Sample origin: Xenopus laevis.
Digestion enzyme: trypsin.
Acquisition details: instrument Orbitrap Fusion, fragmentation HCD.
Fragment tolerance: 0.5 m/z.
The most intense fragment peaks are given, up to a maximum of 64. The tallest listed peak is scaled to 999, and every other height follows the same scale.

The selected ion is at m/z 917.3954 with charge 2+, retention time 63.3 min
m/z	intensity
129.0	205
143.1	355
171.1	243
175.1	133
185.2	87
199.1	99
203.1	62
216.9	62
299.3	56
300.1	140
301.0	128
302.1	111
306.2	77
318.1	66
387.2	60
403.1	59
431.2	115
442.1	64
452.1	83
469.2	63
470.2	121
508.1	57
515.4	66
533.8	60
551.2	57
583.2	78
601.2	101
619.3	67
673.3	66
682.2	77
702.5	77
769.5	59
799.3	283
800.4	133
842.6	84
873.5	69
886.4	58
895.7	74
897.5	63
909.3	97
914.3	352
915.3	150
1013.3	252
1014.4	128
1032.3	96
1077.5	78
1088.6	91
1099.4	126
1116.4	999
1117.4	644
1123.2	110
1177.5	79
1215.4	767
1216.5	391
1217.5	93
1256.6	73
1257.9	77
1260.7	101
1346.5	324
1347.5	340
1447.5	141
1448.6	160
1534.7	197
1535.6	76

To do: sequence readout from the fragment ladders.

The precursor at m/z 917.3954 with charge 2+ has a neutral mass of 1832.776 Da.

We read the y series from the C-terminus, starting from water plus a proton (19.018):
y1 175.1: +156.1 = R
y2 306.2: +131.1 = M
y3 469.2: +163.0 = Y
y? 799.3: +330.1 = a gap that this step does not resolve
y? 914.3: +115.0 = D
y? 1013.3: +99.0 = V
y? 1116.4: +103.1 = C
y? 1215.4: +99.0 = V
y? 1346.5: +131.1 = M
y? 1447.5: +101.0 = T
y? 1534.7: +87.2 = S
Remainder from the last y ion to MH+: 299.1 = a gap that could be L/I + W

b series, reading in from the N-terminus, initial value a proton (1.007):
b2 171.1: +170.1 = a gap that could be A + V, or G + L/I
b3 300.1: +129.0 = E
b4 387.2: +87.1 = S
b6 619.3: +232.1 = a gap that could be C + E, or M + T

Together the steps give [170.1]ESTMVCVD[330.1]YMR, with each open stretch written as its mass.

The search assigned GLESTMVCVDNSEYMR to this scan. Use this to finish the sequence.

170.1 Da is GL, whose residues add up to 170.106.
330.1 Da is NSE, whose residues add up to 330.118.
The whole peptide comes to 1832.774 Da, against 1832.776 measured.

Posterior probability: 99%
Peak annotations: a2 = 143.1 | b2 = 171.1 | y1 = 175.1 | b3 = 300.1 | y2 = 306.2 | b4 = 387.2 | y3-17 = 452.1 | y3 = 469.2 | b5-18 = 470.2 | b6-18 = 601.2 | b6 = 619.3 | y6 = 799.3 | y6+i = 800.4 | y7 = 914.3 | y7+i = 915.3 | y8 = 1013.3 | y8+i = 1014.4 | y9-17 = 1099.4 | y9 = 1116.4 | y9+i = 1117.4 | y10 = 1215.4 | y10+i = 1216.5 | y11 = 1346.5 | b13-18 = 1347.5 | y12 = 1447.5 | y12+i = 1448.6 | y13 = 1534.7 | y13+i = 1535.6